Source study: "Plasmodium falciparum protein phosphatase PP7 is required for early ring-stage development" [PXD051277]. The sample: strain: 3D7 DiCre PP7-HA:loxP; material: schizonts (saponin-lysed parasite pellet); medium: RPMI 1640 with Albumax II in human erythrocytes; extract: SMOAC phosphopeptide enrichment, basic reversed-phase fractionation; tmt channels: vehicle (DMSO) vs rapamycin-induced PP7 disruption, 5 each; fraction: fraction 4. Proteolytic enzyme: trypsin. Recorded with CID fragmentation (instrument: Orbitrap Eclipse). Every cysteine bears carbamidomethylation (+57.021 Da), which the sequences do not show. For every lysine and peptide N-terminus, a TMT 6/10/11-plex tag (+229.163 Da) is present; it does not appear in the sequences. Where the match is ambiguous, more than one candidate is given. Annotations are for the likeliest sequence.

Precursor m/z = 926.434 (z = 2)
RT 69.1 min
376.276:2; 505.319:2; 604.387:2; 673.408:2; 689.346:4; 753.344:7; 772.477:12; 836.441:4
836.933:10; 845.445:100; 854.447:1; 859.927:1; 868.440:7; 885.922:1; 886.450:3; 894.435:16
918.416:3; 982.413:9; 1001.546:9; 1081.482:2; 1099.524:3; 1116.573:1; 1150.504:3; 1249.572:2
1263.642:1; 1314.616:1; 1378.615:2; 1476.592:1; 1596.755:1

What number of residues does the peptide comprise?
Peptide length = 11 residues.

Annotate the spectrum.
376.28 is y1 | 505.32 is y2 | 604.39 is y3 | 1099.52 is y7 | 753.34 is b4 | 982.41 is b6 | 1081.48 is b7 | 1476.59 is b10 | 673.41 is y4-H3PO4 | 772.48 is y5-H3PO4 | 1001.55 is y7-H3PO4 | 1116.57 is y8-H3PO4 | 1263.64 is y9-H3PO4 | 689.35 is b4-CH4SO | 918.42 is b6-CH4SO | 1150.50 is b8-H3PO4 | 1249.57 is b9-H3PO4 | 1378.62 is b10-H3PO4 | 894.44 is precursor-CH4SO^2

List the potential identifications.
NM(+15.99)FDNDVS(+79.97)VEK
Estimated probability: 0.99